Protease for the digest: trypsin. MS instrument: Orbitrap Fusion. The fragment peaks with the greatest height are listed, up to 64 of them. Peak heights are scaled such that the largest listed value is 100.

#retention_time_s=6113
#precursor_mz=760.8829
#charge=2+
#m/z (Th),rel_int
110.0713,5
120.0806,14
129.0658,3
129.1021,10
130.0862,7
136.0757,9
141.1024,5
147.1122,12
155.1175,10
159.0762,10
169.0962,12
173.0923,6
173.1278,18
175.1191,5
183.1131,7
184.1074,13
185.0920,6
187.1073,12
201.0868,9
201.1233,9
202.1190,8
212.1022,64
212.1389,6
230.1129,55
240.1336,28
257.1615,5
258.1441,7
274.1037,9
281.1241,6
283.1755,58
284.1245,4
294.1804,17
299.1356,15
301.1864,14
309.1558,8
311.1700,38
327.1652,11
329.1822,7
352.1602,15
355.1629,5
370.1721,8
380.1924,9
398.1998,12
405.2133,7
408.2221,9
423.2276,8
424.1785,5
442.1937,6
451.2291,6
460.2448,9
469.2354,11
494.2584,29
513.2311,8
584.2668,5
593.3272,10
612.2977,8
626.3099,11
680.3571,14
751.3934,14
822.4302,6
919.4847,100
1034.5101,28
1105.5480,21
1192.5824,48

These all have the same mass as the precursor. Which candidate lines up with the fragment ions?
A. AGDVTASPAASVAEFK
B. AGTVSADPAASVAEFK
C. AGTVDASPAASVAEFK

Candidate B. b and y ions matched in the spectrum: 11 for A, 16 for B and 14 for C.

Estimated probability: 99%
What each peak is: 147.11 y1, 294.18 y2, 423.23 y3, 494.26 y4, 593.33 y5, 680.36 y6, 751.39 y7, 822.43 y8, 919.48 y9, 460.24 y9++, 1034.51 y10, 1105.55 y11, 1192.58 y12, 129.07 b2, 230.11 b3, 329.18 b4, 129.10 y1-H2O, 130.09 y1-NH3, 405.21 y3-H2O, 212.10 b3-H2O, 311.17 b4-H2O, 398.20 b5-H2O, 469.24 b6-H2O, 584.27 b7-H2O, 202.12 a3, 301.19 a4, 141.10 internal PA-CO, 159.08 internal GT, 169.10 internal PA, 173.09 internal AE-CO, 173.13 internal TV-CO, 183.11 internal TV-H2O, 187.11 internal VS, 201.09 internal AE, 201.12 internal TV, 240.13 internal PAA, 258.14 internal GTV, 274.10 internal SAD, 284.12 internal ADP, 327.17 internal PAAS, 355.16 internal ADPA, 120.08 imm. F